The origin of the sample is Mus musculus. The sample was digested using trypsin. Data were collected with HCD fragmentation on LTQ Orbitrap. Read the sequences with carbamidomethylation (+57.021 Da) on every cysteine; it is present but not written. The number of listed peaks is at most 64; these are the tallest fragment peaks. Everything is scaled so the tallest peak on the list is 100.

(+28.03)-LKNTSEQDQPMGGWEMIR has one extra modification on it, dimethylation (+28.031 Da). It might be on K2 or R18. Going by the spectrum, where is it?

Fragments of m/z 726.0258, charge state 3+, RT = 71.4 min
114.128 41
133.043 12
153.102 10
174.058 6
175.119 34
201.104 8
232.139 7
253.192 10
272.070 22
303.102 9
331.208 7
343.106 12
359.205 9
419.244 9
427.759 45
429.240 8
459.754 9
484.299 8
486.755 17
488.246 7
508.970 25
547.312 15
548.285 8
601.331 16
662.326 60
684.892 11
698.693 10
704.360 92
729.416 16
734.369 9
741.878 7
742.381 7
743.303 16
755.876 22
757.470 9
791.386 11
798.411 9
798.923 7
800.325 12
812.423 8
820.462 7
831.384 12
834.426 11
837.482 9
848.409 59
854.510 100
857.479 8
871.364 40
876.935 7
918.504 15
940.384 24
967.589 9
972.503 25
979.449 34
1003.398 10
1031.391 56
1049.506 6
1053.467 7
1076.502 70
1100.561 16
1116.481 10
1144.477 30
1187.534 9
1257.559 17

Checked against y(7) at 848.409, y(8) at 979.449 and y(9) at 1076.502: K2 fits, no fit for R18. Site: K2. Peptide: (+28.03)-LK(+28.03)NTSEQDQPMGGWEMIR.

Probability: 0.90
Fragment annotation:
mz,ion
175.119,y(1)
419.244,y(3)
548.285,y(4)
734.369,y(5)
791.386,y(6)
848.409,y(7)
979.449,y(8)
1076.502,y(9)
729.416,b(6)
857.479,b(7)
429.240,b(7)++
972.503,b(8)
486.755,b(8)++
1100.561,b(9)
831.384,y(7)-NH3
1187.534,y(10)-NH3
114.128,a(1)